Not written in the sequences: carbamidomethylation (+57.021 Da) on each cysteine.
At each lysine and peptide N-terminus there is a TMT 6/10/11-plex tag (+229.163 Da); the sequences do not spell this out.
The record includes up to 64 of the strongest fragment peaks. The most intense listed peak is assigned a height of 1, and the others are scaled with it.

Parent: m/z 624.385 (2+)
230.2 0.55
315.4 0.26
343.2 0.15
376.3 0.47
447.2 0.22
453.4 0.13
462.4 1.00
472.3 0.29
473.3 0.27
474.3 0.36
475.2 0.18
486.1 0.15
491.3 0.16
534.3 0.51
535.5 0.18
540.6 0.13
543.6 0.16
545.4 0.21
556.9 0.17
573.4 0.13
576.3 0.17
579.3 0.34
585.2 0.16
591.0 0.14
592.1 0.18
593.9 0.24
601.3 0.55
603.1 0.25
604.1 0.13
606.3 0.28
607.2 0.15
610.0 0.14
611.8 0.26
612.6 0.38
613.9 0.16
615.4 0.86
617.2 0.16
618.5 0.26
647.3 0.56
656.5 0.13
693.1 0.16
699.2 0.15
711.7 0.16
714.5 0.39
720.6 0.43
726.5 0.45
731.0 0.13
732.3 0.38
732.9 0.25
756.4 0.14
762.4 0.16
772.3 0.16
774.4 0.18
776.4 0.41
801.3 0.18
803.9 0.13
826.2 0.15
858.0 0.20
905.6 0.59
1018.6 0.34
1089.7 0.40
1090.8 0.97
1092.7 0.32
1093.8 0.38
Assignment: IEELSAK (prob. 0.99)
Chemical formula: C50[13C]8H100N10[15N]2O17; Intensity explained: 32%; Bond coverage: 6 of 6; Protein: Uncharacterized protein (PAPYR_6116, A0ABQ8UN44); Measured neutral mass: 1246.755 Da; Order taken from the database: none
Ion assignments:
230.2 0.55 = ?
315.4 0.26 = a1 or y4-H2O^2
343.2 0.15 = b1
376.3 0.47 = y1
447.2 0.22 = y2
453.4 0.13 = y6^2
462.4 1.00 = ?
472.3 0.29 = b2
473.3 0.27 = ?
474.3 0.36 = ?
475.2 0.18 = ?
486.1 0.15 = ?
491.3 0.16 = ?
534.3 0.51 = y3
535.5 0.18 = y3 M+1
540.6 0.13 = ?
543.6 0.16 = ?
545.4 0.21 = ?
556.9 0.17 = ?
573.4 0.13 = a3
576.3 0.17 = ?
579.3 0.34 = ?
585.2 0.16 = ?
591.0 0.14 = ?
592.1 0.18 = ?
593.9 0.24 = ?
601.3 0.55 = b3
603.1 0.25 = ?
604.1 0.13 = ?
606.3 0.28 = ?
607.2 0.15 = ?
610.0 0.14 = ?
611.8 0.26 = ?
612.6 0.38 = ?
613.9 0.16 = ?
615.4 0.86 = prec-H2O^2
617.2 0.16 = ?
618.5 0.26 = ?
647.3 0.56 = y4
656.5 0.13 = ?
693.1 0.16 = ?
699.2 0.15 = ?
711.7 0.16 = ?
714.5 0.39 = b4
720.6 0.43 = ?
726.5 0.45 = ?
731.0 0.13 = ?
732.3 0.38 = ?
732.9 0.25 = ?
756.4 0.14 = ?
762.4 0.16 = ?
772.3 0.16 = ?
774.4 0.18 = ?
776.4 0.41 = y5
801.3 0.18 = b5
803.9 0.13 = ?
826.2 0.15 = ?
858.0 0.20 = ?
905.6 0.59 = y6
1018.6 0.34 = ?
1089.7 0.40 = ?
1090.8 0.97 = ?
1092.7 0.32 = ?
1093.8 0.38 = ?

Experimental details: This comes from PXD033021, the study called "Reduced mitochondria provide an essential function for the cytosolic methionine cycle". Sample species: Paratrimastix pyriformis. Sample conditions: material: cells; tmt channels: differential centrifugation subcellular fractions (LOPIT). The peptides come from proteins digested with trypsin. The instrument was Orbitrap Fusion, and the fragmentation method was CID. Low-resolution MS/MS; allow 0.5 m/z on fragment masses.